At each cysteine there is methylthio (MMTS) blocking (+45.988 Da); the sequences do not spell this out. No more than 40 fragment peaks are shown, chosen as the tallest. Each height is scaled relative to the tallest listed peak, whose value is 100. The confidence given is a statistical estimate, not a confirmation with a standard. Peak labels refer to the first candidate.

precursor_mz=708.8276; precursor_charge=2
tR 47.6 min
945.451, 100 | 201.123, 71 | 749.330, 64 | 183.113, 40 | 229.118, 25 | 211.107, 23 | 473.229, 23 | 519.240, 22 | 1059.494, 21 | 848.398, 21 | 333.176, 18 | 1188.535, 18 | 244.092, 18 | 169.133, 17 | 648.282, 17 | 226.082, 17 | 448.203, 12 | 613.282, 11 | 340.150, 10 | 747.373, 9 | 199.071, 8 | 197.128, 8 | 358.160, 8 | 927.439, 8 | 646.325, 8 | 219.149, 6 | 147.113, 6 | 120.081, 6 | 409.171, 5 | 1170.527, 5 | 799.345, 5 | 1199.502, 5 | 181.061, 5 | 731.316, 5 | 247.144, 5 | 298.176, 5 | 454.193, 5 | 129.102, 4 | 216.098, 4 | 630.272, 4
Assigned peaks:
ion	m/z
y1 +K	147.113
y3 +GE	333.176
y4 +D	448.203
y5 +A	519.240
y6 +E	648.282
y7 +T	749.330
y8 +V	848.398
y9 +P	945.451
y9(2+)	473.229
y10 +N	1059.494
y11 +E	1188.535
b2 +EV	229.118
b3 +E	358.160
y1-H2O	129.102
y6-H2O	630.272
y7-H2O	731.316
y9-H2O	927.439
y11-H2O	1170.527
b2-H2O	211.107
b3-H2O	340.150
b4-H2O	454.193
a2	201.123
internal PV-CO	169.133
internal PV	197.128
internal EN-CO	216.098
internal EN-H2O	226.082
internal EN	244.092
internal PVT	298.176
internal PVTEAD	613.282
Proposed sequence: EVENPVTEADGEK, probability 99%
Chemical formula: C58H93N15O26
Calculated mass: 1415.6416 Da
Intensity explained: 85%
Bond coverage: 10 of 12
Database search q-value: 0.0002
Source protein: Nucleolar protein 56 (AXG93_2415s1090, A0A176VUP9)
Protein positions: 511-523
Species: Marchantia polymorpha
Observed mass: 1415.641 Da
Peptide ends: one end was not made by the enzyme
Stretches of unproven order: E1-V2, G11-E12

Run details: The biological source of the sample is Marchantia polymorpha. Proteins were cut into peptides with trypsin. Acquisition details: instrument Orbitrap Exploris 480, fragmentation HCD.